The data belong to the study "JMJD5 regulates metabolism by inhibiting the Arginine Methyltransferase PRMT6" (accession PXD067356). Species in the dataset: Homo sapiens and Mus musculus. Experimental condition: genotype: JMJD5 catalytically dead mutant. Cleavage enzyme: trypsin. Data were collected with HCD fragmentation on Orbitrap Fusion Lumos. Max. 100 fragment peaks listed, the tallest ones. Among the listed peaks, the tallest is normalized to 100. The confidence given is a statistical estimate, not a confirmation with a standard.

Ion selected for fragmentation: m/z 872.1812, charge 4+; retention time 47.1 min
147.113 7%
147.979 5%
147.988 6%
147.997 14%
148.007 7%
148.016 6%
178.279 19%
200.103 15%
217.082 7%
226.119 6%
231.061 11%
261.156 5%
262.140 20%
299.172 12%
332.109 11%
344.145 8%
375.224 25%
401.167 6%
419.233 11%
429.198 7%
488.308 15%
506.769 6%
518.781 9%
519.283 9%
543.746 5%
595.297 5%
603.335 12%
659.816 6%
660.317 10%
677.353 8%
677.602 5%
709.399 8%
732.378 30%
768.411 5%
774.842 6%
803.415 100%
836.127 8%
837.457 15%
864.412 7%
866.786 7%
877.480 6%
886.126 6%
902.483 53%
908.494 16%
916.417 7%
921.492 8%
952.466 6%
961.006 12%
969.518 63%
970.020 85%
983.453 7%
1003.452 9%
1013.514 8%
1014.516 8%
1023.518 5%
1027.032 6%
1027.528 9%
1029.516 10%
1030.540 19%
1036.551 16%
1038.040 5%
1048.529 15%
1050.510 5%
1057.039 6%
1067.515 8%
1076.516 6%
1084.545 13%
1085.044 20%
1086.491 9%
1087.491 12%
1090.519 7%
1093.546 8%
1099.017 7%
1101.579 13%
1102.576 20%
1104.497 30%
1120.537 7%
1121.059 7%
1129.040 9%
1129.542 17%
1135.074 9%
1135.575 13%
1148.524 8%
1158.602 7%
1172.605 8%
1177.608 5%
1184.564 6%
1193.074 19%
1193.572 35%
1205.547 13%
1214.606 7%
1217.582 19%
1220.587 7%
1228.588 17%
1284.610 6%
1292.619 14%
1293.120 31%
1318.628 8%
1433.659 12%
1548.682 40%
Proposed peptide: DDLGPDRFSTLTDDPSPRLSAQAQVAEDILDK
Reliability: 0.99
PTMs: none; Chemical formula: C148H237N41O56; Theoretical neutral mass: 3484.6958 Da; Bonds covered: 22 of 31; Organism: Homo sapiens; Order not shown by the fragments: P5-F8, P15-S16, P17-A21
Marked peaks: 803.42 = y7, 970.02 = y18++ iso1, 969.52 = y18++, 902.48 = y8, 1548.68 = b14, 1193.57 = b22++ iso1, 1293.12 = b24++ iso1, 732.38 = y6, 1104.50 = b10, 375.22 = y3, 262.14 = y2, 1085.04 = y20++ iso1, 1193.07 = b22++, 1217.58 = b11, 1030.54 = y9, 1129.54 = b21++ iso1, 1228.59 = b23++, 488.31 = y4, 200.10 = int. AQ, 1292.62 = b24++, 1135.58 = y21++ iso1, 1101.58 = y10, 1084.55 = y20++, 299.17 = int. AQV, 1433.66 = b13, 603.34 = y5, 1087.49 = b10-H2O iso1, 961.01 = y18-NH3++, 231.06 = b2, 332.11 = int. TDD, 1086.49 = b10-H2O, 1003.45 = b9, 1027.53 = y19++ iso1, 1129.04 = b21++, 1135.07 = y21++, 1318.63 = b12, 1014.52 = y9-NH3 iso1, 1013.51 = y9-NH3, 344.15 = b3, 147.11 = y1, 916.42 = b8, 1120.54 = b21-NH3++, 429.20 = int. AEDI, 217.08 = int. TD, 401.17 = b4, 774.84 = b14++, 659.82 = b12++, 1027.03 = y19++, 1184.56 = b22-NH3++, 877.48 = y16++, 506.77 = y9-H2O++, 543.75 = b10-H2O++